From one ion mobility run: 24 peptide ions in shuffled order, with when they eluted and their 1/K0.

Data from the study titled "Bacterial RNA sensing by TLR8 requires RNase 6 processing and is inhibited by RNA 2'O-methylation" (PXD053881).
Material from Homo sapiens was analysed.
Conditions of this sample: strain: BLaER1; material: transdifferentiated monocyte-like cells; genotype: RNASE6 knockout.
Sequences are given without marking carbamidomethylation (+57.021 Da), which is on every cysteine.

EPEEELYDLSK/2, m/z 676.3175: 48.3 min, 1/K0 0.926
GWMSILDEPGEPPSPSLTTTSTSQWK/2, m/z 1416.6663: 85.0 min, 1/K0 1.369
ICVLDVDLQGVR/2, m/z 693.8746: 73.5 min, 1/K0 0.964
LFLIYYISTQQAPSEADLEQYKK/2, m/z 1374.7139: 83.2 min, 1/K0 1.445
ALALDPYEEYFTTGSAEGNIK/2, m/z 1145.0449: 79.0 min, 1/K0 1.244
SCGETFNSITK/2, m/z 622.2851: 22.7 min, 1/K0 0.918
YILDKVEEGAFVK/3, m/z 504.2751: 60.3 min, 1/K0 0.831
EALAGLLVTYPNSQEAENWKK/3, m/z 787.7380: 70.7 min, 1/K0 0.971
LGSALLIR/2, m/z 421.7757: 40.2 min, 1/K0 0.798
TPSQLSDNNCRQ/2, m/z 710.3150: 8.1 min, 1/K0 0.954
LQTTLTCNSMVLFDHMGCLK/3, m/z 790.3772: 77.8 min, 1/K0 1.019
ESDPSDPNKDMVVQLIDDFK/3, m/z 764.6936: 87.0 min, 1/K0 0.906
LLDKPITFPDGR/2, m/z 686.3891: 56.5 min, 1/K0 0.985
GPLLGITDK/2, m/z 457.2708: 23.4 min, 1/K0 0.808
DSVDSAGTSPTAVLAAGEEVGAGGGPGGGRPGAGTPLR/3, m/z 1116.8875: 69.5 min, 1/K0 1.080
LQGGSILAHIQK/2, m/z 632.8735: 37.4 min, 1/K0 0.985
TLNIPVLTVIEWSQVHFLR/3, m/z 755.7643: 94.8 min, 1/K0 0.971
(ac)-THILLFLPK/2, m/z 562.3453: 79.4 min, 1/K0 0.896
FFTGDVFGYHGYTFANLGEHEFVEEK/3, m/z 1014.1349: 82.1 min, 1/K0 1.105
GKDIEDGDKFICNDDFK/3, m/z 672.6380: 39.6 min, 1/K0 0.849
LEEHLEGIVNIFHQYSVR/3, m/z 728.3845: 78.5 min, 1/K0 0.999
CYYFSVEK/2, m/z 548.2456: 39.8 min, 1/K0 0.892
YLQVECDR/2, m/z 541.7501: 18.0 min, 1/K0 0.846
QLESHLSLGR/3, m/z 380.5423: 23.3 min, 1/K0 0.747